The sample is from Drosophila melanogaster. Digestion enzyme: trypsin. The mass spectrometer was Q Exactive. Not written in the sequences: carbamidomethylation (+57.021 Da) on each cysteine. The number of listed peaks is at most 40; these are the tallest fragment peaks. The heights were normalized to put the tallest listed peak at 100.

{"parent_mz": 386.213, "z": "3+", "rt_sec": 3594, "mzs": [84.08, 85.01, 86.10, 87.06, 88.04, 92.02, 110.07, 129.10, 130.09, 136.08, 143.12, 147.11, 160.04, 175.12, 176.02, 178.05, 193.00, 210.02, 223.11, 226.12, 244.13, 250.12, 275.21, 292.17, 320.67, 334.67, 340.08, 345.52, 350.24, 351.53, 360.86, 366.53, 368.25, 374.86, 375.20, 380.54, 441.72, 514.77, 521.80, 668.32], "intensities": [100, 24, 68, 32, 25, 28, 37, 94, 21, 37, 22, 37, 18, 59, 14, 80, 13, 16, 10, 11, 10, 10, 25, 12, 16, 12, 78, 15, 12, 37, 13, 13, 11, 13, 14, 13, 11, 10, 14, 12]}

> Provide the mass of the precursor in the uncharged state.
First m/z − 1.00728, then × 3: 1155.617 Da.

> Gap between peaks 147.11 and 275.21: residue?
The interval measures 128.10 and matches lysine (K), residue mass 128.09.

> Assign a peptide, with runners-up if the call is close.
NYRPHVDKK
Reliability: high, 99%

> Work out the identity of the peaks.
84.08: immonium K-NH3
87.06: a1
88.04: immonium D
110.07: immonium H
129.10: y1-H2O
130.09: y1-NH3
136.08: immonium Y
147.11: y1
250.12: a2
275.21: y2
334.67: b5^2
375.20: b6-H2O^2
380.54: precursor-NH3^3
441.72: b7^2
521.80: y8^2
668.32: b5